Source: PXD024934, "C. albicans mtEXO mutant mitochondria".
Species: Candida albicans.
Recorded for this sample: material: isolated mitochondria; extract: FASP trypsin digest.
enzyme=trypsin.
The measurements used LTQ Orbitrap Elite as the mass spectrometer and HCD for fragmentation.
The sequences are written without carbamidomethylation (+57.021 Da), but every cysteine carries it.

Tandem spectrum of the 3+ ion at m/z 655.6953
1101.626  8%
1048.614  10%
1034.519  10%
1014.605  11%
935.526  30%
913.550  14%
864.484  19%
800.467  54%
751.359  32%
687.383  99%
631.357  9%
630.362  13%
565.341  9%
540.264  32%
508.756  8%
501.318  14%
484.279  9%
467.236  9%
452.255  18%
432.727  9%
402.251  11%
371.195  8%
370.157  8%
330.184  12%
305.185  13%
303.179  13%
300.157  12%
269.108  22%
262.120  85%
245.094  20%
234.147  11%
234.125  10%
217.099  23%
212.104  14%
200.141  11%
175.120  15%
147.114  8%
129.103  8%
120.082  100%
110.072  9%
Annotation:
175.120  y1
303.179  y3
402.251  y4
501.318  y5
630.362  y6
687.383  y7
800.467  y8
913.550  y9
1014.605  y10
1101.626  y11
269.108  b2
370.157  b3
540.264  b5
751.359  b7
432.727  b8(2+)
467.236  b9-18(2+)
1034.519  b10-18
212.104  internal PN
300.157  internal IGE
110.072  imm H
Proposed sequence: MHTVAPNLSTLIGEVVGAR - firm
Modified residues: none; Elemental formula: C85H145N25O26S; Calculated mass: 1964.0513 Da; Error: +6.5 ppm; Matched intensity: 49%; Backbone bonds with an ion: 14 of 18; Protein: Nucleolar protein 56 (SIK1, A0A1D8PU46); Residues: 295-313; Protein's organism: Candida albicans; Observed mass: 1964.064 Da
Probably mixed in: FNIADALLFASK, 2+, precursor 655.37. Ions: y1 147.114, y2 234.147, b2 262.120, y3 305.185, y4 452.255, y5 565.341, y8 864.484, y9 935.526, y10 1048.614